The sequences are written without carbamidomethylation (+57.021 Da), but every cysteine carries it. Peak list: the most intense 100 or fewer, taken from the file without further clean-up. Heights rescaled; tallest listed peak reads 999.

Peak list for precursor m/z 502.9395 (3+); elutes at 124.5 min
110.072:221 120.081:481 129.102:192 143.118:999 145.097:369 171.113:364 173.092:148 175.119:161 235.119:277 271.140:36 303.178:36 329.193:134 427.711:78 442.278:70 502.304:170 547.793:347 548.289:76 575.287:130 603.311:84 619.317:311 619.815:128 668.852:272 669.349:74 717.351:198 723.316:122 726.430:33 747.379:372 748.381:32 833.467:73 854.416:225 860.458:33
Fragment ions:
m/z 175.119: y1
m/z 303.178: y2
m/z 717.351: y6
m/z 854.416: y7
m/z 427.711: y7^2+
m/z 619.317: y11^2+
m/z 668.852: y12^2+
m/z 171.113: b2
m/z 575.287: y10-17^2+
m/z 143.118: a2
m/z 271.140: internal AQA
m/z 110.072: imm H
m/z 619.815: y11^2+ iso1
m/z 669.349: y12^2+ iso1
First choice: GIVAQALHGDLEQR (90%)
Modifications: none; Precursor error: +1.1 ppm; Protein's organism: Pseudomonas putida; Observed mass: 1505.797 Da; Stretches of unproven order: G1-I2, A4-L7, G9-E12

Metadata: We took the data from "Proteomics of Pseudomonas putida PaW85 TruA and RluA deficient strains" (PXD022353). Sample from Pseudomonas putida KT2440. Sample details: strain: PaW85 (KT2440 isogenic); material: whole cells; genotype: truA deletion; medium: M9 glucose + casamino acids; time: mid-log phase. Protein cleavage by trypsin. The data come from LTQ Orbitrap XL.